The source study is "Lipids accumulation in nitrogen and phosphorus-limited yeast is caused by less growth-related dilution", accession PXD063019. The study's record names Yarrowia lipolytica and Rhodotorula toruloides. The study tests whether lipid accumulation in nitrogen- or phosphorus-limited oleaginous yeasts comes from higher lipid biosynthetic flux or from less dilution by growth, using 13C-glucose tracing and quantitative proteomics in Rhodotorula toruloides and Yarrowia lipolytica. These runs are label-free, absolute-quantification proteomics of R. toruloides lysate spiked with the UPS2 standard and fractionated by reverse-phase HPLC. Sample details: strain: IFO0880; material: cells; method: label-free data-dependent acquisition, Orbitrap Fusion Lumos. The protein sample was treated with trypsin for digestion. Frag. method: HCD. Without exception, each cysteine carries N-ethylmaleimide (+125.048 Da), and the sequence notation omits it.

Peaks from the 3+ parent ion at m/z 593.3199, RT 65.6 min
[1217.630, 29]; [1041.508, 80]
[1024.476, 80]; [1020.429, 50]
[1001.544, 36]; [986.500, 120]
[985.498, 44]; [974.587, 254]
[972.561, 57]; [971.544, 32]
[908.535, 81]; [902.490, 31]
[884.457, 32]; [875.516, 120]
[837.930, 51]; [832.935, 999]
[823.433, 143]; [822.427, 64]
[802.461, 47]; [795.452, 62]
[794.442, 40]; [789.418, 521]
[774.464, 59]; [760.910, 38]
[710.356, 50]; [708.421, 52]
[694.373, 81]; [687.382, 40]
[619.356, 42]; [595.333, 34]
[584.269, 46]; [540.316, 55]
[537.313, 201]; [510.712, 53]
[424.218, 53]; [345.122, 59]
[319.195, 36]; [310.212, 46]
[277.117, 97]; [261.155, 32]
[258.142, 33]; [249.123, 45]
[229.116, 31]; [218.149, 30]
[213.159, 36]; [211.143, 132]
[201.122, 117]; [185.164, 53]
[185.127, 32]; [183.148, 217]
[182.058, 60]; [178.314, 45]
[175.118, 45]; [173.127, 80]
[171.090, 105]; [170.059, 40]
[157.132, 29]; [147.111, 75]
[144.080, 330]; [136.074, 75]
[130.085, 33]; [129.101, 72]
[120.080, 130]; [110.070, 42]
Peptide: ISGFRPPETVFEVTAK (99%)
Mods: none
Theoretical neutral mass: 1776.9410 Da
Share of listed intensity explained: 40%
Bonds covered: 11 of 15
Ion assignments: y15^2+ 832.935, y14^2+ 789.418, immonium F 120.080, b2 201.122, y6 694.373, a2 173.127, y1 147.111, y1-H2O 129.101, b9 985.498, y12^2+ 687.382, y13^2+ 760.910, y3 319.195, b3 258.142, y1-NH3 130.085, b8 884.457, y2 218.149, y11 1217.630